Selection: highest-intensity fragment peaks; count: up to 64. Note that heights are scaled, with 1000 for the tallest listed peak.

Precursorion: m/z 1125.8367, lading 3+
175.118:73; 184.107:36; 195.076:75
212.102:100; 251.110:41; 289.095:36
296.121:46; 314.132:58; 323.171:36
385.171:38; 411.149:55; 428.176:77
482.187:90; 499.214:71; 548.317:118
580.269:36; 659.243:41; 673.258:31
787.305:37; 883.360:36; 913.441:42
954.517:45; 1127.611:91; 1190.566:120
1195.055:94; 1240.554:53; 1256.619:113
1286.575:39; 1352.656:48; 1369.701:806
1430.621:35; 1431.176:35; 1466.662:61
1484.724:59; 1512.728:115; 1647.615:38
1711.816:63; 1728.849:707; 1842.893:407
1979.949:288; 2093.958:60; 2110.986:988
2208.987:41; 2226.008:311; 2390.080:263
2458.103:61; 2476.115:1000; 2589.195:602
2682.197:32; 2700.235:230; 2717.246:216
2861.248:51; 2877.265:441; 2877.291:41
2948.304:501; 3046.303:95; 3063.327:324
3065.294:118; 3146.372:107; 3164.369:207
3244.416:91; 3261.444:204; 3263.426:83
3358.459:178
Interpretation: NPTDAC(cam)QLSYDMHNPFDIC(cam)AASYRPIYR
Reliability: very strong
Alternative assignments: nothing close
Calculated mass: 3374.4907 Da | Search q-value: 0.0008 | Protein match: Coatomer subunit alpha (Copa, G3H7Y0) | Taxon: Cricetulus griseus | Observed mass: 3374.488 Da
Fragment ions: {"175.118": "y1", "184.107": "a2", "195.076": "b2-17", "212.102": "b2", "289.095": "int(C(cam)Q)", "296.121": "b3-17", "314.132": "int(PTD)", "385.171": "int(PTDA)", "411.149": "b4-17", "428.176": "b4", "482.187": "b5-17", "499.214": "b5", "548.317": "y4", "659.243": "b6", "673.258": "int(PTDAC(cam)Q)", "787.305": "b7", "883.360": "b8-17", "913.441": "y15-17^2+", "954.517": "y7", "1195.055": "y19^2+", "1256.619": "y10", "1286.575": "y21-17^2+", "1369.701": "y11", "1430.621": "y23-17^2+", "1484.724": "y12", "1711.816": "y14-17", "1728.849": "y14", "1842.893": "y15", "1979.949": "y16", "2093.958": "y17-17", "2110.986": "y17", "2208.987": "y18-17", "2226.008": "y18", "2458.103": "y20-18", "2476.115": "y20", "2589.195": "y21", "2700.235": "y22-17", "2717.246": "y22", "2877.291": "y23", "2948.304": "y24", "3046.303": "y25-17", "3063.327": "y25", "3146.372": "y26-18", "3164.369": "y26", "3244.416": "y27-17", "3261.444": "y27"}

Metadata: Sample organism: Cricetulus griseus. The study asks why mutant Chinese hamster ovary cells (CHO-MG) take up less polyamine and resist the polyamine synthesis inhibitor MGBG. Label-free membrane proteomics compared four biological replicates each of wild-type CHO and CHO-MG cells, alongside genome sequencing and knockdown or complementation of ATP13A3. The sample: strain: CHO cells; material: cells; extract: membrane fraction. Protease for the digest: trypsin. Instrument = Q Exactive HF. Fragments with a clear isotope pattern were recalculated as singly charged ions.